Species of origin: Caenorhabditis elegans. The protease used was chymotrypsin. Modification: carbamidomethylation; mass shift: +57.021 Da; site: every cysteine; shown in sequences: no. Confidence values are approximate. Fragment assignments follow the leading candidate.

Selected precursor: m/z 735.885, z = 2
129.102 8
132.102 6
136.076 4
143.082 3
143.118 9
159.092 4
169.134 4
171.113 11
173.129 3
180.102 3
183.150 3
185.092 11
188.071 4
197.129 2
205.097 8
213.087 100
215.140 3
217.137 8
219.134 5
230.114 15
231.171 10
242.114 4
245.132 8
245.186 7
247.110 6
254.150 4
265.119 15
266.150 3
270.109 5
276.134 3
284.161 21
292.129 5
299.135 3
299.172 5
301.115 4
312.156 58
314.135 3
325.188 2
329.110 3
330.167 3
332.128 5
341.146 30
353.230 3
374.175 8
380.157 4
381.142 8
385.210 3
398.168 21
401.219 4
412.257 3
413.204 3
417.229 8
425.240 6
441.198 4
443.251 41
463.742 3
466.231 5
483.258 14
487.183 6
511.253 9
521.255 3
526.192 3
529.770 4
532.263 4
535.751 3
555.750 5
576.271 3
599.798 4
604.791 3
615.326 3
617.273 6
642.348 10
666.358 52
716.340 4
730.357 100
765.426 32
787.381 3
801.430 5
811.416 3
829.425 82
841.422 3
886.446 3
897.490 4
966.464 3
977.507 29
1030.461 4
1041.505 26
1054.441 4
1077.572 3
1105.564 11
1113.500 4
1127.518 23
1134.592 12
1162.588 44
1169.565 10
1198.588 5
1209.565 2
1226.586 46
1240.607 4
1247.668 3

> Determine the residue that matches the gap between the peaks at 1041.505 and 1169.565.
Gap 128.060: glutamine (Q), residue mass 128.059.

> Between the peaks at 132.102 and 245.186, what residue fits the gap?
The gap equals 113.084 and corresponds to leucine or isoleucine (L/I), which has a residue mass of 113.084.

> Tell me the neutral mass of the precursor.
The neutral mass is 1469.755 Da, from (m/z − 1.00728) × 2.

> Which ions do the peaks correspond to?
132.10 is y1 +L, 245.19 is y2 +L, 642.35 is y6, 417.23 is b3 +IM[+15.9949]R, 615.33 is b5 +PT, 730.36 is b6 +D, 829.43 is b7 +V, 463.74 is b8++ +P, 1041.51 is b9 +D, 521.26 is b9++, 1169.57 is b10 +Q, 1226.59 is b11 +G, 412.26 is y4-H2O, 197.13 is b2-CH4SO, 353.23 is b3-CH4SO, 666.36 is b6-CH4SO, 765.43 is b7-CH4SO, 811.42 is b7-H2O, 977.51 is b9-CH4SO, 1105.56 is b10-CH4SO, 1162.59 is b11-CH4SO, 1209.57 is b11-NH3, 604.79 is b11-H2O++, 801.43 is a7, 1198.59 is a11, 299.17 is QGL internal, 301.12 is DQG internal, 312.16 is DVP internal, 314.14 is PTD internal, 341.15 is PDQ internal, 398.17 is PDQG internal, 413.20 is PTDV internal, 511.25 is PDQGL internal

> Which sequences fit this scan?
* IM[+15.9949]RPTDVPDQGLL - 0.99

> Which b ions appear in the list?
b3, b5, b6, b7, b8, b9, b10 and b11.

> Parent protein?
Serine/threonine-protein phosphatase PP1-beta (gsp-2, P48727), residues 188 to 200.

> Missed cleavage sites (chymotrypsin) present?
1 (after L12).

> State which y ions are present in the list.
y1, y2 and y6.